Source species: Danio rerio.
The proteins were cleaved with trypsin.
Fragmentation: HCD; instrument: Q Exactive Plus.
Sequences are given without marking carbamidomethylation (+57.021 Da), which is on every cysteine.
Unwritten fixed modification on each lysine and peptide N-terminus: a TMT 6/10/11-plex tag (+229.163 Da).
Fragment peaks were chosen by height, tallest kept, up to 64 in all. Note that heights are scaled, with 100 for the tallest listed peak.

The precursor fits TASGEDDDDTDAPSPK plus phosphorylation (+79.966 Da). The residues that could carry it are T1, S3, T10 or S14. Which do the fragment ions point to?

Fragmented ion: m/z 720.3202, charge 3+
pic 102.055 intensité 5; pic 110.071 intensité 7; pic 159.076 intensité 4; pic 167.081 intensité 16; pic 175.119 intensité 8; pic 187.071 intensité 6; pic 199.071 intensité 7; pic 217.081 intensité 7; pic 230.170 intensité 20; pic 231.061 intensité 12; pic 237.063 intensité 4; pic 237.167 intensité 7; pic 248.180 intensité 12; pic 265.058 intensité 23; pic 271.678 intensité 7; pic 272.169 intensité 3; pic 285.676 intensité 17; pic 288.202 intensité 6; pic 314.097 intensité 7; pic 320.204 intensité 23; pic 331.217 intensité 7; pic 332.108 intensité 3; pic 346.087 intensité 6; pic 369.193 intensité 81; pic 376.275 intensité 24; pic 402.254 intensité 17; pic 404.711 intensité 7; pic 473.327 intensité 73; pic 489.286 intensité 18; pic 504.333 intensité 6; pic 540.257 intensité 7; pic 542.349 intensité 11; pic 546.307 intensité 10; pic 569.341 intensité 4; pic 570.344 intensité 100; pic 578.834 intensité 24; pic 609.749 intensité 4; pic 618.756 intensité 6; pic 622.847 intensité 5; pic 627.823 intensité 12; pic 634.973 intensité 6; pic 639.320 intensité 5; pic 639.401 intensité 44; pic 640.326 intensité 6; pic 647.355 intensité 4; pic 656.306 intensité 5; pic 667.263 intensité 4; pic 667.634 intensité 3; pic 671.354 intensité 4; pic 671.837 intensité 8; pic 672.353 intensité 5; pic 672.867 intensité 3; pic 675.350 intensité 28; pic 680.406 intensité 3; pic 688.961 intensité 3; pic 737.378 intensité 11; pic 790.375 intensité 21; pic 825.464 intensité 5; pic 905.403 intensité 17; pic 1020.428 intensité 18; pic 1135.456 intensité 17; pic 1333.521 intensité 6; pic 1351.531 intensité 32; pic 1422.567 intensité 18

The modification is on S14: TASGEDDDDTDAPS(+79.97)PK. What is seen for y4 2+ at 369.193, b11 at 1351.531 and b12 at 1422.567 fits S14 and does not fit T10. Fits S14, not S3: y4 2+ at 369.193, b5 at 675.350 and b11 at 1351.531. The signal assigned to y4 2+ at 369.193, b5 at 675.350 and b11 at 1351.531 is compatible with S14 and not with T1.

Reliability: confident, 99%
Marked peaks: 102.055 immonium E; 159.076 internal-AS; 187.071 internal-GE; 199.071 internal-DT-H2O; 217.081 internal-DT; 230.170 tag ion; 231.061 internal-DD; 237.063 internal-PS(+79.97)-CO; 237.167 y2 2+; 265.058 internal-PS(+79.97); 271.678 y3-H3PO4 2+; 314.097 internal-DDT-H2O; 320.204 y4-H3PO4 2+; 331.217 b1; 332.108 internal-DDT; 346.087 internal-DDD; 369.193 y4 2+; 376.275 y1; 402.254 b2; 404.711 y5 2+; 473.327 y2; 489.286 b3; 542.349 y3-H3PO4; 546.307 b4; 639.401 y4-H3PO4; 640.326 y3; 647.355 a5; 675.350 b5; 737.378 y4; 790.375 b6; 825.464 y6-H3PO4; 905.403 b7; 1020.428 b8; 1135.456 b9; 1333.521 b11-H2O; 1351.531 b11; 1422.567 b12